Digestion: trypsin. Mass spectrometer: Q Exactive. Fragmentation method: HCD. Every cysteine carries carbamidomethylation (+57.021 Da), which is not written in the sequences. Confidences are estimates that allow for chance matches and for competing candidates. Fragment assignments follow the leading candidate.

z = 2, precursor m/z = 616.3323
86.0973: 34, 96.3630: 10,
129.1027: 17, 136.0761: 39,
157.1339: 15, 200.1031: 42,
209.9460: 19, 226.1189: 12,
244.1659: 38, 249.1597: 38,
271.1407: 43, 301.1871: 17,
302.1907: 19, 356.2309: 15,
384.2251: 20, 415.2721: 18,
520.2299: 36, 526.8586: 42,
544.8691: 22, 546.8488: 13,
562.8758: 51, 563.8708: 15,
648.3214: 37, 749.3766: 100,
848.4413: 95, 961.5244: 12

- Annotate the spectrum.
  520.23 is y4, 648.32 is y5, 749.38 is y6, 848.44 is y7, 961.52 is y8, 200.10 is b3, 271.14 is b4, 384.23 is b5, 356.23 is a5, 86.10 is immonium L/I

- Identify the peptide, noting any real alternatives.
  GAAALVTKGCQR
Estimated probability: 99%
Other contenders: -

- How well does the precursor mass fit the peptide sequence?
  -0.2 ppm, based on a calculated m/z of 616.3324.

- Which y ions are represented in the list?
  y4, y5, y6, y7 and y8.